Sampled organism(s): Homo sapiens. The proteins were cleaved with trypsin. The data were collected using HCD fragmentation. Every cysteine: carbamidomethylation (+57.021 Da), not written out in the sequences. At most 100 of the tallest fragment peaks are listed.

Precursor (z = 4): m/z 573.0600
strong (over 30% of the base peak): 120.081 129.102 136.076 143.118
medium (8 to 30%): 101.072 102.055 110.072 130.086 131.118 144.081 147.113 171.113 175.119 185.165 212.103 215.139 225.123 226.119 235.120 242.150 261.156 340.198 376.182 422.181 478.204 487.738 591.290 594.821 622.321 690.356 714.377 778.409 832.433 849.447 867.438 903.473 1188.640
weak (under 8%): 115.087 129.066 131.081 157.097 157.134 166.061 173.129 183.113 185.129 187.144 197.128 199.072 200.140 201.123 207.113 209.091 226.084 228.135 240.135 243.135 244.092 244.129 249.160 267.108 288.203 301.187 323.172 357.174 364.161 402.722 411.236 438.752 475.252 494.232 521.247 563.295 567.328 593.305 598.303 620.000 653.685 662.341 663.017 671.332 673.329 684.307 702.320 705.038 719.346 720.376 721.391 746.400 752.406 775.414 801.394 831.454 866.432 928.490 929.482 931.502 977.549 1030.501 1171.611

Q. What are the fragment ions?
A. {"a2": 143.118, "y1-18": 129.102, "immonium F": 120.081, "b2": 171.113, "y2": 261.156, "immonium H": 110.072, "y1": 147.113, "PHENI internal": 591.290, "y1-17": 130.086, "PHENIV internal": 690.356, "y8": 849.447, "y7": 778.409, "y11": 1188.640, "immonium Q": 101.072, "immonium E": 102.055, "y5": 622.321, "PHEN internal": 478.204, "PNK internal": 340.198, "y11^2": 594.821, "y3": 376.182, "y2-17": 244.129, "AGV internal": 228.135, "PHE internal": 364.161, "PNKAGV internal": 567.328, "y4": 475.252, "HENI internal": 494.232, "PNKA internal": 411.236, "y2^2": 131.081, "y6": 721.391, "b7": 775.414, "y9": 977.549, "y11-17": 1171.611, "ENI internal": 357.174}

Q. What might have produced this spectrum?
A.
1) AVLQPHENIVPNKAGVFVDNK, 90%

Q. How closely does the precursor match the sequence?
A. The theoretical m/z is 573.0642, which gives an error of -7.3 ppm.